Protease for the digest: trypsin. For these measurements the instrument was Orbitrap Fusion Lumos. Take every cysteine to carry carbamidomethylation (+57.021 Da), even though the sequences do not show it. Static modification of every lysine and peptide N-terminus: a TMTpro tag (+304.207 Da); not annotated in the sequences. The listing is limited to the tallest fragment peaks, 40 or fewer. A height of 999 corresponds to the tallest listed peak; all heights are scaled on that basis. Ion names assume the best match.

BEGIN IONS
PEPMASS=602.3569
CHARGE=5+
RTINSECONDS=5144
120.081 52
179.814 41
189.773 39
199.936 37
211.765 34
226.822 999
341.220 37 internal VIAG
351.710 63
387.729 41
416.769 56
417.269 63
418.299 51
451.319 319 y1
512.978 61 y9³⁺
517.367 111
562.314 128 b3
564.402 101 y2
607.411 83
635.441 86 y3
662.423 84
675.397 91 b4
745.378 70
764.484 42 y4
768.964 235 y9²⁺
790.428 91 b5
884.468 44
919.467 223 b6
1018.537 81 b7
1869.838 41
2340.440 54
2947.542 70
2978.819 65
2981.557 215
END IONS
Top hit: EAGIDEVIAGVLPDGKAEAIK
Probability: 99%
PTMs: only the fixed ones
Formula: C116[13C]21H230N26[15N]6O41
Theoretical neutral mass: 3006.7423 Da
Precursor error: +1.9 ppm
Cleavages seen: 10 of 20
Order not shown by the fragments: E1-G3, I8-L12, P13-A17